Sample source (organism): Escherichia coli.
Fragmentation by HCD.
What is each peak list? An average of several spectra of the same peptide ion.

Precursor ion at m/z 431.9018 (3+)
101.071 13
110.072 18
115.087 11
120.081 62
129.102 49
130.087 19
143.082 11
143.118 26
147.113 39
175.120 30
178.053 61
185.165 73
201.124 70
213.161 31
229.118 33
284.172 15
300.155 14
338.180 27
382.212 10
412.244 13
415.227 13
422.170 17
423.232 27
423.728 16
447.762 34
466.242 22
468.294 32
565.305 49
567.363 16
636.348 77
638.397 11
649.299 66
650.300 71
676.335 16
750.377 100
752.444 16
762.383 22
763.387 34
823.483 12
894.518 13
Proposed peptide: NN[+0.9840]GIAANAVALHK
Estimated confidence: 0.95
Lower-ranked matches: N[+0.9840]NGIAANAVALHK (confidence 0.05)
The site of the modification is ambiguous.
Stretches of unproven order: N1-I4, A10-L11
Peaks accounted for under the best match: 110.07 = immonium H, 129.10 = y1-H2O, 130.09 = y1-NH3, 147.11 = y1, 284.17 = y2, 412.24 = y8++, 447.76 = y9++, 468.29 = y4, 567.36 = y5, 638.40 = y6, 752.44 = y7, 823.48 = y8, 894.52 = y9